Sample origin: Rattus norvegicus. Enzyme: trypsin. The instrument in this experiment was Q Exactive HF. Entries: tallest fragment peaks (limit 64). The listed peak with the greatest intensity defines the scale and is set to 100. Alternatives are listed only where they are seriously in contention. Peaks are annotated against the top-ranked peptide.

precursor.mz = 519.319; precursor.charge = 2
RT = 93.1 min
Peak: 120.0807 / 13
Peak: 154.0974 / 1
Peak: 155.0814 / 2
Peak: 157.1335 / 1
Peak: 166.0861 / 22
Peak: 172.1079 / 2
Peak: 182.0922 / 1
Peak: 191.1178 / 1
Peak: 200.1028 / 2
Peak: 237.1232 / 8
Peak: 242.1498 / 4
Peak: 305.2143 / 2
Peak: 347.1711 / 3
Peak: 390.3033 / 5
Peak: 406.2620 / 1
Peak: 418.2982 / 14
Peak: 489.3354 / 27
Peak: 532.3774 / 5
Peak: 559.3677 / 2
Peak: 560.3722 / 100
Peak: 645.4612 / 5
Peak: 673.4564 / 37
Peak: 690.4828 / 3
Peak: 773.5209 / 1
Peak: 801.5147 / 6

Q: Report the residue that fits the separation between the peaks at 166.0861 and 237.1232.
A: The gap amounts to 71.0371; the matching residue is alanine (A) at residue mass 71.0371.

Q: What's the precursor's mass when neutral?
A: Using (m/z − 1.00728) × 2, the mass is 1036.623 Da.

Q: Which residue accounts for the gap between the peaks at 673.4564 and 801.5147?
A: It works out to 128.0583, which fits glutamine (Q) (residue mass 128.0586).

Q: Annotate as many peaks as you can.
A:
166.0861	y1
237.1232	y2
418.2982	b1
489.3354	b2
560.3722	b3
673.4564	b4
801.5147	b5
347.1711	y3-H2O
390.3033	a1
532.3774	a3
645.4612	a4
773.5209	a5
172.1079	internal QA-CO
200.1028	internal QA
242.1498	internal LQ
120.0807	imm. F
305.2143	cleaved tag

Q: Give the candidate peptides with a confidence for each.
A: [TMTpro]-IAALQAF
Conf.: near certain
Lower-ranked matches: nothing close

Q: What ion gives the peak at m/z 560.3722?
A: For m/z 560.3722, the assignment is b3: the first 3 residues (IAA), charge 1+.

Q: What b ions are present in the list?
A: b1, b2, b3, b4 and b5.